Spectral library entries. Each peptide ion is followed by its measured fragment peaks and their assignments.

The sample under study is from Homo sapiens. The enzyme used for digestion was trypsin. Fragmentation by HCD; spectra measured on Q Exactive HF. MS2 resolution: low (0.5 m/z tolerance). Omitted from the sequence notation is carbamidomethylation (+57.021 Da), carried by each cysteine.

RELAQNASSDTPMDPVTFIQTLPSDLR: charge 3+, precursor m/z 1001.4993
129.23 34
136.17 26
140.21 13
167.14 16
169.07 20
175.26 25
185.23 19
187.17 14
197.17 20
200.13 20 b3++
201.12 16
212.13 19
213.14 15
215.20 26
217.08 20
226.24 15
233.12 13
235.09 14
243.14 18
244.21 15
280.14 23
288.15 68 y2+
298.19 22
313.25 15
314.10 19
325.26 14
326.21 13
344.07 34
413.32 14
427.24 14
442.34 14
444.26 21
445.17 17
571.23 16
572.17 14
587.27 62 y5+
700.35 20 y6+
712.28 17 b6+
714.29 17
723.45 16
725.46 15
726.46 13
791.43 17
801.40 23 y7+
822.07 100
822.87 15
885.62 13
912.38 14
914.50 14
929.50 17 y8+
957.40 14 b9+
993.59 22
1042.71 18
1043.72 16
1072.46 31 b10+
1097.54 14
1098.49 14
1173.51 18 b11+
1188.60 16
1189.54 23 y10+
1244.27 14
1290.71 20 y11+
1440.57 28
1516.53 16 b14+
Chance of being right: 99%

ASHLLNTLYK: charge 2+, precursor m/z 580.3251
120.21 28
129.16 91 y1-H2O+
130.17 34
136.11 100 Imm-Y
147.21 77 y1+
148.97 32
159.10 42 b2+
175.07 40
185.15 38
199.15 29
221.19 40
223.22 66
225.26 28
233.23 56
234.25 25
235.16 25
240.15 24
251.14 30
260.11 29
261.16 44
276.11 25
278.22 39 b3-H2O+
286.04 24
287.12 24
288.24 24
296.27 69 b3+
300.09 25
310.17 68 y2+
311.16 35
329.13 29
337.94 27
346.27 31
356.06 34
357.18 37
358.26 46
409.18 33 b4+
424.25 38
449.70 25
450.34 45
470.16 25
471.29 26
481.76 43
498.20 25
501.49 44 y8++
516.42 36
522.37 39 b5+
537.27 28
544.63 32
548.02 72
549.03 29
558.76 30
562.33 43
563.17 34
571.49 40 precursor-H2O++
648.34 41
719.45 34 b7-H2O+
737.47 44 b7+
751.46 73 y6+
761.39 48
769.37 29
786.28 30
787.40 27
864.58 71 y7+
898.49 33
Chance of being right: 99%

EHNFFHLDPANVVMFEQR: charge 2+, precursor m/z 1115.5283
136.14 6
166.12 5
175.17 14 y1+
221.15 7
234.12 6
235.18 7
239.11 5 a2+
249.16 18 b2-H2O+
251.16 7
252.20 6
266.17 6
267.14 33 b2+
268.20 7
283.16 11
285.17 8 y2-H2O+
286.19 5
303.20 19 y2+
348.16 6
350.16 5
354.22 7
363.16 20 b3-H2O+
364.11 6
366.11 7
368.17 5
381.17 34 b3+
382.18 18
398.15 6
399.14 5
409.21 5
427.17 7
432.14 8 y3+
453.25 5
481.23 9
482.17 11
483.24 5
500.22 6 a4+
510.17 13 b4-H2O+
511.25 6
513.24 5
528.21 13 b4+
529.15 6 b4+ 13C
546.24 7
579.26 5 y4+
612.24 7
628.37 5
647.34 5 a5+
675.26 8 b5+
706.41 9
710.38 9 y5+
784.32 5 a6+
794.30 5 b6-H2O+
809.42 6 y6+
1022.43 6
1110.60 7
1173.50 6 y10-NH3+
1190.57 100 y10+
1191.53 59 y10+ 13C
1192.51 9
1277.57 6
1305.54 12 y11+ or b11-NH3+
1306.57 8
1418.63 7 y12+
1419.68 5 y12+ 13C
1612.71 6
Chance of being right: 99%

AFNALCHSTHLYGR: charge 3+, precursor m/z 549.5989
120.20 40 Imm-F
129.07 64
157.12 22 y1-H2O+
158.16 22
175.13 30 y1+
185.11 28
186.17 19
191.08 100 a2+
192.21 8
219.17 23 b2+
221.06 11
225.14 10
232.22 16 y2+
242.12 12
262.08 19
271.17 10
272.10 9
281.05 8
298.16 13
299.13 26
323.27 9 y5++
333.16 19 b3+
395.24 32 y3+
400.36 17
401.19 11
457.15 9
459.26 34
460.28 12
460.92 9
468.06 10
476.95 25 y8-H2O++ or y12+++
485.54 34
486.24 23
508.31 33 y4+
520.24 11
532.24 14
556.91 31
565.76 46 y9++
566.44 25
574.38 9
622.28 24 y10++
622.97 20
645.27 29 y5+
646.33 10 y5+ 13C
658.04 45 y11++
671.36 98
672.38 46
673.41 15
706.54 16
715.05 46 y12++
720.33 8
746.35 26 y6+
747.29 11 y6+ 13C
788.55 10 y13++
799.44 21
800.52 11
833.41 76 y7+
834.45 25 y7+ 13C
912.62 11
913.67 9
970.46 38 y8+
971.52 19 y8+ 13C
1130.53 29 y9+
1131.53 15 y9+ 13C
Chance of being right: 99%

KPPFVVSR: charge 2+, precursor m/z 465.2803
129.12 36
130.18 15
136.22 5
147.17 5
149.11 7
150.02 6
159.14 7
165.19 12
167.05 6
169.09 4
171.04 6
175.12 17 y1+
181.14 5
185.20 4
187.11 4
195.15 5
208.17 6 b2-H2O+
209.25 8
217.21 9
223.16 7
224.07 7
225.06 8
226.11 16 b2+
235.07 4
245.17 11 y2-NH3+
267.86 4
279.16 16
305.01 5
341.08 5
342.06 12
342.95 19
344.09 47
345.01 9
349.45 7
352.82 44 y6++
355.08 13
359.14 5
360.00 20
361.10 36 y3+
361.98 52
362.99 7
376.47 5
385.17 5
401.36 71 y7++
405.13 4
422.53 4
430.13 7
432.08 22
433.16 6
443.29 5 y4-NH3+
447.15 11
448.15 11
456.55 12 precursor-H2O++
460.21 13 y4+
585.27 6
607.30 19 y5+
608.35 7 y5+ 13C
625.38 8
687.47 6
704.37 100 y6+
705.34 31 y6+ 13C
767.36 4
801.44 29 y7+
802.50 7 y7+ 13C
Chance of being right: 99%